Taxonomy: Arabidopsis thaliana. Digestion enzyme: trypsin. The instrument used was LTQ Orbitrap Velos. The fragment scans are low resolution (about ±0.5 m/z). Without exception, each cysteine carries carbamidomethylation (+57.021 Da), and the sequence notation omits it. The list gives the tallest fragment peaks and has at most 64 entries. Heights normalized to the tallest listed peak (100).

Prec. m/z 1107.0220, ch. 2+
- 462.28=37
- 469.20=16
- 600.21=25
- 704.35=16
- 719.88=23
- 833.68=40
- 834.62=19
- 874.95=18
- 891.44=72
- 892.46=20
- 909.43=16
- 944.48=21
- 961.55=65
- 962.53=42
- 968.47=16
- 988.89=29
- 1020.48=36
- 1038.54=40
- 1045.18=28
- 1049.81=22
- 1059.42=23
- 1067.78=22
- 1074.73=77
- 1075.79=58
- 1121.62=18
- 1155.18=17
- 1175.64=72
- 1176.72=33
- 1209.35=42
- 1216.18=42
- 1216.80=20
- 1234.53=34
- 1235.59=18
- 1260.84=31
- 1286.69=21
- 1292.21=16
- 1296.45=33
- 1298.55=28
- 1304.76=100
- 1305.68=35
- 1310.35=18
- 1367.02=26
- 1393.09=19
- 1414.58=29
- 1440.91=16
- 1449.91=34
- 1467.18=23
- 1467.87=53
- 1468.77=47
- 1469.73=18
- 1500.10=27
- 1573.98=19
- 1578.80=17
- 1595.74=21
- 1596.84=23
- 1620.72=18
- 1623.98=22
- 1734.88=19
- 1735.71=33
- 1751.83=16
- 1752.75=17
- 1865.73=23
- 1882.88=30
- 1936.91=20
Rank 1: [+26.0157]-SDLEM[+15.9949]QYETLQEELMALK (40%)
Assigned peaks:
- 462.28=37 = y4
- 469.20=16 = none
- 600.21=25 = b5-H2O
- 704.35=16 = y6
- 719.88=23 = none
- 833.68=40 = y7
- 834.62=19 = y7 isotope
- 874.95=18 = none
- 891.44=72 = b7-H2O
- 892.46=20 = none
- 909.43=16 = b7
- 944.48=21 = y8-NH3
- 961.55=65 = y8
- 962.53=42 = y8 isotope
- 968.47=16 = none
- 988.89=29 = none
- 1020.48=36 = b8-H2O
- 1038.54=40 = b8
- 1045.18=28 = none
- 1049.81=22 = none
- 1059.42=23 = none
- 1067.78=22 = none
- 1074.73=77 = y9
- 1075.79=58 = y9 isotope
- 1121.62=18 = b9-H2O
- 1155.18=17 = none
- 1175.64=72 = y10
- 1176.72=33 = y10 isotope
- 1209.35=42 = none
- 1216.18=42 = none
- 1216.80=20 = none
- 1234.53=34 = b10-H2O
- 1235.59=18 = none
- 1260.84=31 = none
- 1286.69=21 = y11-H2O
- 1292.21=16 = none
- 1296.45=33 = none
- 1298.55=28 = none
- 1304.76=100 = y11
- 1305.68=35 = y11 isotope
- 1310.35=18 = none
- 1367.02=26 = none
- 1393.09=19 = none
- 1414.58=29 = none
- 1440.91=16 = none
- 1449.91=34 = none
- 1467.18=23 = none
- 1467.87=53 = y12
- 1468.77=47 = y12 isotope
- 1469.73=18 = none
- 1500.10=27 = none
- 1573.98=19 = none
- 1578.80=17 = y13-NH3
- 1595.74=21 = y13
- 1596.84=23 = y13 isotope
- 1620.72=18 = b13-H2O
- 1623.98=22 = none
- 1734.88=19 = b14-NH3
- 1735.71=33 = none
- 1751.83=16 = b14
- 1752.75=17 = b14 isotope
- 1865.73=23 = b15-NH3
- 1882.88=30 = b15
- 1936.91=20 = b16-NH3